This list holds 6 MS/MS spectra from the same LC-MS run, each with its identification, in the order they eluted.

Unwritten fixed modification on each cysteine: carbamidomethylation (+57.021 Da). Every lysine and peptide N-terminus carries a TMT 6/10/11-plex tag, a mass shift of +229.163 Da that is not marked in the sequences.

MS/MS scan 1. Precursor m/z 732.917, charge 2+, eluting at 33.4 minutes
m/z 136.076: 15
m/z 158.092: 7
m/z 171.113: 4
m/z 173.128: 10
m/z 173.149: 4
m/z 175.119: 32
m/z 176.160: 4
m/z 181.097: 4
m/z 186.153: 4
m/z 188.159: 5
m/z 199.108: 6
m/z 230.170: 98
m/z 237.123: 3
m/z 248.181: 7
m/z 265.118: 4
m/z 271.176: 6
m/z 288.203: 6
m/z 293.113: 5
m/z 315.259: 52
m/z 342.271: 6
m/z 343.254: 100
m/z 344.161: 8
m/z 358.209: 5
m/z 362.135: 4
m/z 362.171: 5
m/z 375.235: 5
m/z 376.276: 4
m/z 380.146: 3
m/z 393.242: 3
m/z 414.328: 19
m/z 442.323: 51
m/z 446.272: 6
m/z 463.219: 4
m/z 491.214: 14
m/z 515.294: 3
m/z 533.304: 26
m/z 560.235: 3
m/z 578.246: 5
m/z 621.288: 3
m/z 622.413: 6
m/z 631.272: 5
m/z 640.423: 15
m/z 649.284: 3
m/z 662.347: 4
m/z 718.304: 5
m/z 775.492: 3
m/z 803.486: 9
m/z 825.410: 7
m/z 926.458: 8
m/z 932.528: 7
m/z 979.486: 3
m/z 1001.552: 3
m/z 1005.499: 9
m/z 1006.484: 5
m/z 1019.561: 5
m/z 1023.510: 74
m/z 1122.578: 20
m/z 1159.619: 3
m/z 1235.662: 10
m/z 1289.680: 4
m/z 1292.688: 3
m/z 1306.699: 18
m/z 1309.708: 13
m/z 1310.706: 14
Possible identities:
- LVPTYESASIR - secure, 99%
Bonds covered: 10 of 10
Species: Rattus norvegicus
Interpreted peaks: y1 = 175.119, y2 = 288.203, y3 = 375.235, y4 = 446.272, y5 = 533.304, y6 = 662.347, y7 = 825.410, y8 = 926.458, y9 = 1023.510, y10 = 1122.578, b1 = 343.254, b2 = 442.323, b4 = 640.423, b5 = 803.486, b6 = 932.528, b7 = 1019.561, y1-NH3 = 158.092, y2-NH3 = 271.176, y3-NH3 = 358.209, y5-H2O = 515.294, y9-H2O = 1005.499, y9-NH3 = 1006.484, b4-H2O = 622.413, b7-H2O = 1001.552, b9-H2O = 1159.619, a1 = 315.259, a2 = 414.328, a5 = 775.492, int PT-CO = 171.113, int PT-H2O = 181.097, int PT = 199.108, int TY-CO = 237.123, int TY = 265.118, int YE = 293.113, int PTY-H2O = 344.161, int YES-H2O = 362.135, int PTY = 362.171, int YES = 380.146, int PTYE = 491.214, int PTYES = 578.246, int PTYESA = 649.284, imm(Y) = 136.076, intact tag = 230.170

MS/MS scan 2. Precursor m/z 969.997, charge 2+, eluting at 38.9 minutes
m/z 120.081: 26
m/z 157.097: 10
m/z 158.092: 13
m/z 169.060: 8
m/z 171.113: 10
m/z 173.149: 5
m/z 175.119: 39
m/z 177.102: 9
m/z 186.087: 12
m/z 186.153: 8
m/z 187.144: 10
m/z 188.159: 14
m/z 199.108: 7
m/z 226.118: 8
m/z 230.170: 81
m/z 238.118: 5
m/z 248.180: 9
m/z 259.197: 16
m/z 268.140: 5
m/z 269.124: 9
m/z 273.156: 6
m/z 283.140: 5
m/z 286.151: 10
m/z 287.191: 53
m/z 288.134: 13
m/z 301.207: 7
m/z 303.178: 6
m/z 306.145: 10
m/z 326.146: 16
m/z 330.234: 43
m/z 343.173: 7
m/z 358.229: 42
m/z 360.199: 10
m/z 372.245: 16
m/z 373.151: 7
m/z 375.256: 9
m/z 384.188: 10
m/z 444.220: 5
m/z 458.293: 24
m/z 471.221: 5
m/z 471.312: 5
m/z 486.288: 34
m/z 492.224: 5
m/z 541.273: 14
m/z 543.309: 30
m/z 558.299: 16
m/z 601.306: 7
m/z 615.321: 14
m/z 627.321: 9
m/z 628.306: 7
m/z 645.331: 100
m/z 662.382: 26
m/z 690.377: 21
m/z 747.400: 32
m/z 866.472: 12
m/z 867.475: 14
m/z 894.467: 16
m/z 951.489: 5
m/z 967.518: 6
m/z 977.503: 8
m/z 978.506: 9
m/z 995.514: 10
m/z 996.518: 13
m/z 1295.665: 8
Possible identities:
- GAQGFGFTIADSPTGQR - secure, 99%
Bonds covered: 13 of 16
Species: Rattus norvegicus
Interpreted peaks: y1 = 175.119, y2 = 303.178, y3 = 360.199, y5 = 558.299, y6 = 645.331, b1 = 287.191, b2 = 358.229, b3 = 486.288, b4 = 543.309, b5 = 690.377, b6 = 747.400, b7 = 894.467, b8 = 995.514, y1-NH3 = 158.092, y2-NH3 = 286.151, y3-NH3 = 343.173, y4-NH3 = 444.220, y5-NH3 = 541.273, y6-H2O = 627.321, y6-NH3 = 628.306, b8-H2O = 977.503, a1 = 259.197, a2 = 330.234, a3 = 458.293, a5 = 662.382, a7 = 866.472, a8 = 967.518, int PT-CO = 171.113, int QG = 186.087, int PT = 199.108, int GFT-H2O = 288.134, int GFT = 306.145, int PTGQ = 384.188, imm(F) = 120.081, intact tag = 230.170, b8-H2O isotope = 978.506

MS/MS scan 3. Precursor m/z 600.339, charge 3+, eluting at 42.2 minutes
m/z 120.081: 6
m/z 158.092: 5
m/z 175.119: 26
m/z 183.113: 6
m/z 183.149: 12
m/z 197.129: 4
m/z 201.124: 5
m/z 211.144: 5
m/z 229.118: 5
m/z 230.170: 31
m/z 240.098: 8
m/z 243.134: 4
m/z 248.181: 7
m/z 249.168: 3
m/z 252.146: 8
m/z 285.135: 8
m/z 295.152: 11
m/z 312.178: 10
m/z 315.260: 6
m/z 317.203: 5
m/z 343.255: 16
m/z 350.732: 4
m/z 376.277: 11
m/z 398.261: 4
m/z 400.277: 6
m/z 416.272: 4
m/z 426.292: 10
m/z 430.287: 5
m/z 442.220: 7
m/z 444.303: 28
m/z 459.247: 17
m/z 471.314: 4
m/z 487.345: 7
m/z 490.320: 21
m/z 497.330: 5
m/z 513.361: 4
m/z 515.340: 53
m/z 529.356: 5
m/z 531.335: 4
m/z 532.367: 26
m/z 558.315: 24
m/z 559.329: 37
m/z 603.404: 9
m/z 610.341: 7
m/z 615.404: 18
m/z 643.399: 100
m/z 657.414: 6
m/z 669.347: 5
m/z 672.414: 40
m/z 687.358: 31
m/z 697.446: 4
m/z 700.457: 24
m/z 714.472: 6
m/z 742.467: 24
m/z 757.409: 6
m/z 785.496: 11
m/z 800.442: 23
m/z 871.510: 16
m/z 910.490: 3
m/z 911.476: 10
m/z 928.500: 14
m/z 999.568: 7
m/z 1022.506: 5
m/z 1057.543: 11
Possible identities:
- LTAQVEQLEVFHR - secure, 99%
Bonds covered: 12 of 12
Species: Rattus norvegicus
Interpreted peaks: y1 = 175.119, y2 = 312.178, y3 = 459.247, y4 = 558.315, y5 = 687.358, y6 = 800.442, y7 = 928.500, y8 = 1057.543, b1 = 343.255, b2 = 444.303, b3 = 515.340, b4 = 643.399, b5 = 742.467, b6 = 871.510, b7 = 999.568, y1-NH3 = 158.092, y2-NH3 = 295.152, y3-NH3 = 442.220, y5-H2O = 669.347, y7-H2O = 910.490, y7-NH3 = 911.476, b2-H2O = 426.292, b3-H2O = 497.330, a1 = 315.260, a3 = 487.345, a4 = 615.404, a5 = 714.472, int VE-CO = 201.124, int VE = 229.118, int LE = 243.134, int FH = 285.135, imm(F) = 120.081, intact tag = 230.170

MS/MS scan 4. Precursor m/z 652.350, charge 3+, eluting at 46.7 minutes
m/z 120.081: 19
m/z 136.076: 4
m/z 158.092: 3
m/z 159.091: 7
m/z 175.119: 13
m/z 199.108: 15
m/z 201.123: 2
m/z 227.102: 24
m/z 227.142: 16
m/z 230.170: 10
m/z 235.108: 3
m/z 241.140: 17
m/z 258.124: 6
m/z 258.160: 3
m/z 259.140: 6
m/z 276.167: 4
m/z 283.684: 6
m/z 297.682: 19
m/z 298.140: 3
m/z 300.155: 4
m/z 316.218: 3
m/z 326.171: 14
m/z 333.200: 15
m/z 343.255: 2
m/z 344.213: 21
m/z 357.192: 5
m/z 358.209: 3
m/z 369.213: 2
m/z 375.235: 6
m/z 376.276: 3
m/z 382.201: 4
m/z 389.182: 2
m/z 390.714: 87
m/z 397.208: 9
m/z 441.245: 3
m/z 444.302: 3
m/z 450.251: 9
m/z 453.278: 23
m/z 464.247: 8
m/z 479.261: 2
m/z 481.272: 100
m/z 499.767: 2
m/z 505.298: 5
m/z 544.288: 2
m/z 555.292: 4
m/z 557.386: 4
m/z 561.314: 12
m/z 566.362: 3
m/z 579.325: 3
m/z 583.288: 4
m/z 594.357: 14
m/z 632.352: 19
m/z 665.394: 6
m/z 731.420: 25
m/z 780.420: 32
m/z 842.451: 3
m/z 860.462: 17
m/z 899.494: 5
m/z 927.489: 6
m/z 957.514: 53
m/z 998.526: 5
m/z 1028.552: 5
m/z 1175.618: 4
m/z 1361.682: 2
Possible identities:
- NHIADFAPEVAWVTR - secure, 99%
Bonds covered: 14 of 14
Interpreted peaks: y1 = 175.119, y2 = 276.167, y3 = 375.235, y4 = 561.314, y5 = 632.352, y6 = 731.420, y7 = 860.462, y8 = 957.514, y8²⁺ = 479.261, y9 = 1028.552, y10 = 1175.618, y12 = 1361.682, b1 = 344.213, b2 = 481.272, b2²⁺ = 241.140, b3 = 594.357, b3²⁺ = 297.682, b4 = 665.394, b4²⁺ = 333.200, b5 = 780.420, b5²⁺ = 390.714, b6 = 927.489, b6²⁺ = 464.247, b7 = 998.526, b7²⁺ = 499.767, y1-NH3 = 158.092, y2-NH3 = 259.140, y3-NH3 = 358.209, y4-NH3 = 544.288, y7-H2O = 842.451, b5-NH3²⁺ = 382.201, a1 = 316.218, a2 = 453.278, a3 = 566.362, a6 = 899.494, int PE-CO = 199.108, int VT = 201.123, int PE = 227.102, int AW = 258.124, int APE = 298.140, int IAD = 300.155, int PEV = 326.171, int VAW = 357.192, int APEV = 397.208, int PEVAW = 583.288, imm(F) = 120.081, imm(W) = 159.091, intact tag = 230.170

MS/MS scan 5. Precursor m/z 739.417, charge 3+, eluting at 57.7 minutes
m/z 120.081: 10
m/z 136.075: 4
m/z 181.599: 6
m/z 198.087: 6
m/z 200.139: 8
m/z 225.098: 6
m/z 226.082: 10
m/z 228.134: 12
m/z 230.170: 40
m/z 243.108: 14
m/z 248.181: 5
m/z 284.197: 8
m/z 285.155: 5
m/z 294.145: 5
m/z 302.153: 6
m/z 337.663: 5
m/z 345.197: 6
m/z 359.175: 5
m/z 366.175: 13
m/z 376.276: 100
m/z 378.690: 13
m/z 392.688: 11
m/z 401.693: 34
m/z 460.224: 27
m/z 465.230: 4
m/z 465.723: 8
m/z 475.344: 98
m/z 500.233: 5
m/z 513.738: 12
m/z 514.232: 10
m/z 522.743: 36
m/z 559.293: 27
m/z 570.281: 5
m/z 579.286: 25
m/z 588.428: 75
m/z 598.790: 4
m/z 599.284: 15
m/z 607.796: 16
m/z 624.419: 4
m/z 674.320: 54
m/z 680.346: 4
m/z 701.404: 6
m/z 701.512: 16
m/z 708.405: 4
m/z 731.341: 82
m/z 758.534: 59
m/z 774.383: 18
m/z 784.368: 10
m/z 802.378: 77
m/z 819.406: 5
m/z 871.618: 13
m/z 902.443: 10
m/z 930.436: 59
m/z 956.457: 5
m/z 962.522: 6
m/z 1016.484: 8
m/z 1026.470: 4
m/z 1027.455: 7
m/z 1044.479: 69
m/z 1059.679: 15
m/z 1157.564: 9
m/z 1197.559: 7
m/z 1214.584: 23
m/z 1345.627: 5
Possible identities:
- DDVDGAQNIGMLGILVK - secure, 99%
Bonds covered: 16 of 16
Species: Rattus norvegicus
Interpreted peaks: y1 = 376.276, y2 = 475.344, y3 = 588.428, y4 = 701.512, y5 = 758.534, y6 = 871.618, y8 = 1059.679, b1 = 345.197, b2 = 460.224, b3 = 559.293, b4 = 674.320, b5 = 731.341, b6 = 802.378, b7 = 930.436, b8 = 1044.479, b9 = 1157.564, b10 = 1214.584, b11 = 1345.627, b6-H2O = 784.368, b8-H2O = 1026.470, b8-NH3 = 1027.455, b10-NH3 = 1197.559, a6 = 774.383, a7 = 902.443, a8 = 1016.484, int NI-CO = 200.139, int NI = 228.134, int QN = 243.108, int LGI = 284.197, int NIG = 285.155, int IGM = 302.153, int GMLG = 359.175, intact tag = 230.170

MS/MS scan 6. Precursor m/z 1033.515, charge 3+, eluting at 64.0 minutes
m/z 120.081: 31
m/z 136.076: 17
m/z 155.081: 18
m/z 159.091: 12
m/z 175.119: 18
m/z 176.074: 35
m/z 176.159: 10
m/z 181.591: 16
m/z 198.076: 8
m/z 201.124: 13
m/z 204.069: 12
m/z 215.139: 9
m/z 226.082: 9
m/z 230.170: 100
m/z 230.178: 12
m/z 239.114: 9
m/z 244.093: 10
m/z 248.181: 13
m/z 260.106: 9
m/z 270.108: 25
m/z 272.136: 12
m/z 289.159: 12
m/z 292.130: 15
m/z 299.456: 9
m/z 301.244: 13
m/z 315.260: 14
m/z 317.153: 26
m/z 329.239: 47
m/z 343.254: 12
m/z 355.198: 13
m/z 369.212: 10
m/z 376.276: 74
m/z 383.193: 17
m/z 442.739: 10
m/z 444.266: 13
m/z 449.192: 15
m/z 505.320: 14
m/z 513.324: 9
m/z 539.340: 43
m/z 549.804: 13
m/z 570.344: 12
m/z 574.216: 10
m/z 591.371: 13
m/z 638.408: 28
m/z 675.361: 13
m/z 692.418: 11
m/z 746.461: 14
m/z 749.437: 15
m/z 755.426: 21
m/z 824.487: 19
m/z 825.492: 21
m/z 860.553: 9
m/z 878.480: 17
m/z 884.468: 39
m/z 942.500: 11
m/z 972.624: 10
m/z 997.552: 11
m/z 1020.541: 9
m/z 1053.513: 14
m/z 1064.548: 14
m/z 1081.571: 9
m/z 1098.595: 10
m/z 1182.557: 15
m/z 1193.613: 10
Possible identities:
- VPSGGQELTSEFNEVLESYQLLCNR - secure, 99%
Bonds covered: 13 of 24
Species: Rattus norvegicus
Interpreted peaks: y1 = 175.119, y2 = 289.159, y3 = 449.192, y5 = 675.361, y8 = 1053.513, y9 = 1182.557, b1 = 329.239, b3 = 513.324, b4 = 570.344, b6 = 755.426, b7 = 884.468, b8 = 997.552, b9 = 1098.595, y2-NH3 = 272.136, b9-NH3 = 1081.571, a1 = 301.244, imm(F) = 120.081, imm(Y) = 136.076, intact tag = 230.170
Probably co-isolated: ITFTGEADQAPGVEPGDIVLLLQEK (3+), giving y1 = 376.276, y2 = 505.320, b3 = 591.371, b4 = 692.418, y4 = 746.461, b5 = 749.437, b6 = 878.480, y6 = 972.624, b8 = 1064.548

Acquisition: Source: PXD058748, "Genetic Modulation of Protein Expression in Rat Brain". Species of origin: Rattus norvegicus. Conditions of this sample: material: whole brain. Protease used: trypsin. MS instrument: Orbitrap Fusion | fragmentation: HCD.